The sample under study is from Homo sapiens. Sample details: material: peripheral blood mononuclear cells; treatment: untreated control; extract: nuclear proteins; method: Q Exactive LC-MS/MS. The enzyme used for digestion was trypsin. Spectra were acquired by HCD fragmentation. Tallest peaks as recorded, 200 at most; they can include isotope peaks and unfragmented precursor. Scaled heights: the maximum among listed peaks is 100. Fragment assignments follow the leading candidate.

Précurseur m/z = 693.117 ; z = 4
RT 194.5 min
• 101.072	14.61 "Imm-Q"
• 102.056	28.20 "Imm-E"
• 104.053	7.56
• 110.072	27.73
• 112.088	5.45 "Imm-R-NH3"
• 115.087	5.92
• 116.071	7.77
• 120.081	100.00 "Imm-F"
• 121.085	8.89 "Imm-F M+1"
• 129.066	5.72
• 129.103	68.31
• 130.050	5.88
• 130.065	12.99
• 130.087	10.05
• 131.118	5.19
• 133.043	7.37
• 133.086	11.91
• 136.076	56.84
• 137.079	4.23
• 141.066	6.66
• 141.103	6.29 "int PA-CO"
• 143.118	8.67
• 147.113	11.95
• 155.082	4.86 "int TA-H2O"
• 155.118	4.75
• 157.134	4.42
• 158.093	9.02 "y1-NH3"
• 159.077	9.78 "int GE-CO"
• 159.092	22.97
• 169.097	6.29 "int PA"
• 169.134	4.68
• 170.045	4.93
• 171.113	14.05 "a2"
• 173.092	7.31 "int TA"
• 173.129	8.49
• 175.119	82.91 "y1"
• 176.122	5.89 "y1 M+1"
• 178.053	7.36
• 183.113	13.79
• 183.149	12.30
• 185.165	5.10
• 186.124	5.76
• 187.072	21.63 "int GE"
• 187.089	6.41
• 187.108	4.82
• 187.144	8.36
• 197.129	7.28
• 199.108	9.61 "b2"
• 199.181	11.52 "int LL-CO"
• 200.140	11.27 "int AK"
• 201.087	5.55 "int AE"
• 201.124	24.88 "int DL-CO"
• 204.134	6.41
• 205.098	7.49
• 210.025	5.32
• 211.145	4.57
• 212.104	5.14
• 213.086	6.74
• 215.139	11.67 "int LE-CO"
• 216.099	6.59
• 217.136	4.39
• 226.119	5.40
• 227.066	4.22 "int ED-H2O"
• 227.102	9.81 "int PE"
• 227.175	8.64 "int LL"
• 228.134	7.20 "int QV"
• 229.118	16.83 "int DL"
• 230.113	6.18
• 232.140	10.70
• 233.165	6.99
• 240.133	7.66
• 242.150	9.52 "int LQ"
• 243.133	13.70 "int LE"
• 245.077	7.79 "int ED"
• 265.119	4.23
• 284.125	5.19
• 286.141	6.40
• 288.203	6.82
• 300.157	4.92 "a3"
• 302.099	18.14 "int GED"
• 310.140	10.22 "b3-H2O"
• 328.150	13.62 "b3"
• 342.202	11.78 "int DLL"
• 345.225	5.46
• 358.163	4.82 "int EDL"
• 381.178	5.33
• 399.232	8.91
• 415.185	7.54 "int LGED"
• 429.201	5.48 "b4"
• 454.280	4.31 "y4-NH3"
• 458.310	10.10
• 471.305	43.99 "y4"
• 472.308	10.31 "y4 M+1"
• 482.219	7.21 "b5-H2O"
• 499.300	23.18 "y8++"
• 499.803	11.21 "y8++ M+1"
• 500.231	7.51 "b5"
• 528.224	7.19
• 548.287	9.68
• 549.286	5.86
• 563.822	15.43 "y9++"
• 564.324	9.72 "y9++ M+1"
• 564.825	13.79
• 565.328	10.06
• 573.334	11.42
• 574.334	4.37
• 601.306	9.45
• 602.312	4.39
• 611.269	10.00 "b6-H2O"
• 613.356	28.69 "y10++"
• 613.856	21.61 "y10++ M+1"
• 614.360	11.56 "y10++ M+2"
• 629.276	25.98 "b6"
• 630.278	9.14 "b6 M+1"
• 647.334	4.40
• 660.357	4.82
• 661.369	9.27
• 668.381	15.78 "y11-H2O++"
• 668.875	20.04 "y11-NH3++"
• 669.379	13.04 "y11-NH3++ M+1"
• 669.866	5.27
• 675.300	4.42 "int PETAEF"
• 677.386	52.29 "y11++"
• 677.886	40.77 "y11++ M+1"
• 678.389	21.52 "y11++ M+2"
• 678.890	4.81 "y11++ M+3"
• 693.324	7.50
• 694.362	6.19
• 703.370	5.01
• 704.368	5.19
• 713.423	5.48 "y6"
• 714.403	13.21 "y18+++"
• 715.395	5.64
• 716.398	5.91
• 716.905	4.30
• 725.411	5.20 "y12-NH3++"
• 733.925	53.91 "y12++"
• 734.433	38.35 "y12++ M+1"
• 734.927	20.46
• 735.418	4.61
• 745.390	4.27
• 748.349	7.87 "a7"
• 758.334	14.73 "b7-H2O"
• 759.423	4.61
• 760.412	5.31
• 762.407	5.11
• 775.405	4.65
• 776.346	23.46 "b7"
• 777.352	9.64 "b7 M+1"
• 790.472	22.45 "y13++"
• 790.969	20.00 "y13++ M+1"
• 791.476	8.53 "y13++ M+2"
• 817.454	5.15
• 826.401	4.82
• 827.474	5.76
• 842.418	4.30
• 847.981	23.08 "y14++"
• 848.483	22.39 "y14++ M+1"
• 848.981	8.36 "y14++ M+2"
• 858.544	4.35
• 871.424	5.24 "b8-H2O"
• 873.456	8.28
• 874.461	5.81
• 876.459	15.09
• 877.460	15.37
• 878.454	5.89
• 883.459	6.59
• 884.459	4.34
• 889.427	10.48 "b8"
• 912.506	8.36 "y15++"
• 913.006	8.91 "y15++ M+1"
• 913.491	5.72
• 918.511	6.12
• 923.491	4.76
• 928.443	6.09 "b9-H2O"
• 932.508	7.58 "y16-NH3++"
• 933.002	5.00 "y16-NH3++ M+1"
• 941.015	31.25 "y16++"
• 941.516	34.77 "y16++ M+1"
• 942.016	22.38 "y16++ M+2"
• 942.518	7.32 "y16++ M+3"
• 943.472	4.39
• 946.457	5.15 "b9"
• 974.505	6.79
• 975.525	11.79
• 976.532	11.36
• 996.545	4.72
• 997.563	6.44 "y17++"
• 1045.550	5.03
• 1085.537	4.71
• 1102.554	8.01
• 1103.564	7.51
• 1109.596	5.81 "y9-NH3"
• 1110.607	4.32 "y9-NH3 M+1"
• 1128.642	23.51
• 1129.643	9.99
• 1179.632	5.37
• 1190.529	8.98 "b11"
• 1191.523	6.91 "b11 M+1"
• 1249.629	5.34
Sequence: TPETAEFLGEDLLQVEQRLEPAKR
Confidence: firm
Mods: none; Elemental formula: C121H197N33O41; Theoretical neutral mass: 2768.4345 Da; Share of listed intensity explained: 61%; Species: Homo sapiens; Observed mass: 2768.439 Da; Residues the ladder does not order: T1-P2, Q17-R18, L19-E20, P21-K23